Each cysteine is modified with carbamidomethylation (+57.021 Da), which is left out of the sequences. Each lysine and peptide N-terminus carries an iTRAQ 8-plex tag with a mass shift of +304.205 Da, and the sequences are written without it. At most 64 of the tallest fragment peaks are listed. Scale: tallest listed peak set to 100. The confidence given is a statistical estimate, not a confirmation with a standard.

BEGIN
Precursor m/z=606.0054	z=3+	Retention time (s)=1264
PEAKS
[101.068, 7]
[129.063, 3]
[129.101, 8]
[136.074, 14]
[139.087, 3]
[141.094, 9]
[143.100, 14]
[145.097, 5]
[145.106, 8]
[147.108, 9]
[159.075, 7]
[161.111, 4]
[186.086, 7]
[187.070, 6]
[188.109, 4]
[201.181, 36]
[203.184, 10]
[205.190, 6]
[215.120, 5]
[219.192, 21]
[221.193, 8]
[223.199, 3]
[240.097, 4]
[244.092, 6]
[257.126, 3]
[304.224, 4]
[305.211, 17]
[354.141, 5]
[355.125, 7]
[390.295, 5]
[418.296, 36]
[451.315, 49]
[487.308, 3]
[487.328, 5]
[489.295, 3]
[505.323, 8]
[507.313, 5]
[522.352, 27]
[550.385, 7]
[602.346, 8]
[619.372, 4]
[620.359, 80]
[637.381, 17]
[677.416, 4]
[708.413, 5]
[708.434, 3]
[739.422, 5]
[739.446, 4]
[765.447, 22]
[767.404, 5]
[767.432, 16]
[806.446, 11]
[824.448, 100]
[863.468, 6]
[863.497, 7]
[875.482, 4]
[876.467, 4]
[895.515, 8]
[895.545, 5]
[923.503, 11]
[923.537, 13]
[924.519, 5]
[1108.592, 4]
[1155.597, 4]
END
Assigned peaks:
AD-28 internal 159.075
QG internal 186.086
AD internal 187.070
GAD internal 244.092
QGA internal 257.126
cleaved tag 305.211
a1 390.295
b1 418.296
y1 451.315
b2 505.323
y2 522.352
b3-18 602.346
y3-18 619.372
b3 620.359
y3 637.381
y4 708.413
y5 765.447
b4 767.432
b5-18 806.446
b5 824.448
y6-18 875.482
y6-17 876.467
a6 895.515
b6 923.503
b8 1108.592
Peptide: LSDFGVQGADAK (prob. 99%)
Modified residues: only the fixed ones
Elemental formula: C66[13C]14H130N20[15N]2O25
Error: -2.4 ppm
Explained intensity: 62%
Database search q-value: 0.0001
Source protein: monodehydroascorbate reductase (NADH) (Ahy_A02g005596, A0A445E7N6)
Precursor neutral mass: 1814.994 Da
Order taken from the database: none

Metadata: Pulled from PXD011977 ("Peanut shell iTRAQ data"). The sample material stems from Arachis hypogaea. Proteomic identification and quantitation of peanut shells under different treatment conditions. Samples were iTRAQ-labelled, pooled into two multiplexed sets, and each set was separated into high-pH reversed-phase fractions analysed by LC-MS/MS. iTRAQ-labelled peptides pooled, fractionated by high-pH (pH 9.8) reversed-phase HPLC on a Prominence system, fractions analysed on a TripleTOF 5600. Sample conditions: run type: fraction series; material: shell; extract: high-pH reversed-phase peptide fraction; itraq channels: mixed treatment conditions. Digestion: trypsin. The spectra were recorded on TripleTOF 5600.